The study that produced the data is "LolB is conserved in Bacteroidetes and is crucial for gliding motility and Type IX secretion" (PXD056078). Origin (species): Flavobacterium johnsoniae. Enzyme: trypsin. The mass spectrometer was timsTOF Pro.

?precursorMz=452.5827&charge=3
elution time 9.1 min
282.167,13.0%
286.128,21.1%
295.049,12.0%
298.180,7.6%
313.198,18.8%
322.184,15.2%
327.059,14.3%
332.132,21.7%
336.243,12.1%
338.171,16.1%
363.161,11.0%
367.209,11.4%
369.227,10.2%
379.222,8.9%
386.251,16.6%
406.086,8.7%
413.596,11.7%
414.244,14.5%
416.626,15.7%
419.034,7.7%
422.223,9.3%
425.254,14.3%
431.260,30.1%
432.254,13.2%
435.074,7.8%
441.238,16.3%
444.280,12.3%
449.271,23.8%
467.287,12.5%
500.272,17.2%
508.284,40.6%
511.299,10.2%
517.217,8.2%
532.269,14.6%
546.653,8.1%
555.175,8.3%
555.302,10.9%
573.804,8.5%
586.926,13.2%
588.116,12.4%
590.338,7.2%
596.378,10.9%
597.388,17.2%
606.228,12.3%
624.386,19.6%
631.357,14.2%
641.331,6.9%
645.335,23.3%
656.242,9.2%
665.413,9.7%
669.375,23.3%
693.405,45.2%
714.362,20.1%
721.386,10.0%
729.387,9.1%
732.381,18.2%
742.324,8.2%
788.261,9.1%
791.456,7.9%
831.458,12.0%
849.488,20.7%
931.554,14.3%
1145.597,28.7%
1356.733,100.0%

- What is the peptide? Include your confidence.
  KREPISHIM[+15.9949]TK (90%)

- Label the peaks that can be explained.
  386.251 [a3], 414.244 [b3], 444.280 [y4-CH4SO], 508.284 [y4], 511.299 [b4], 624.386 [b5], 645.335 [y5], 693.405 [b6-H2O], 714.362 [y6-H2O], 732.381 [y6], 831.458 [b7-NH3]